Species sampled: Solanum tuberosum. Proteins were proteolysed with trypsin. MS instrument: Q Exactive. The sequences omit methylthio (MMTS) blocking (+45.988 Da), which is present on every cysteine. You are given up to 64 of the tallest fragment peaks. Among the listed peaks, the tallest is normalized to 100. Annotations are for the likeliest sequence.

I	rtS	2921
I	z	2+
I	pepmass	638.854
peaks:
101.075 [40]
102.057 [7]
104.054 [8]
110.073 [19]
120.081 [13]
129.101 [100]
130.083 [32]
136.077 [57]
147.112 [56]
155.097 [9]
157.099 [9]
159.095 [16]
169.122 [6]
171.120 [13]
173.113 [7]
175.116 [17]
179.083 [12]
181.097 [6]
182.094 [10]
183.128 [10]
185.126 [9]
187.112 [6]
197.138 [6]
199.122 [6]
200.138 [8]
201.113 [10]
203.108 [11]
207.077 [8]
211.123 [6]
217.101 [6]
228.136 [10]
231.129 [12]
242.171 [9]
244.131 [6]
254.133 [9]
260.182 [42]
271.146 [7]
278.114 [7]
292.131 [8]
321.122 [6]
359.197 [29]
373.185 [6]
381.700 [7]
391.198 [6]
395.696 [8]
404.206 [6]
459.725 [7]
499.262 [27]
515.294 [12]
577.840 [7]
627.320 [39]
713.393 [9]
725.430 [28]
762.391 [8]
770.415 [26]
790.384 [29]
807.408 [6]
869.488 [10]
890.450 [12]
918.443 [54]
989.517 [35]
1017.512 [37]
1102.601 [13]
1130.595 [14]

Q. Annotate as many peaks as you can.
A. 147.112 y1+; 499.262 b4+; 627.320 b5+; 790.384 b6+; 395.696 b6++; 918.443 b7+; 459.725 b7++; 1017.512 b8+; 1130.595 b9+; 129.101 y1-H2O+; 762.391 a6+; 890.450 a7+; 989.517 a8+; 1102.601 a9+; 391.198 internal-YQV; 136.077 immonium Y

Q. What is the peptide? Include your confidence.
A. NRLDQYQVLK, 0.99

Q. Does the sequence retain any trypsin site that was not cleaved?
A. missed=1; after R2.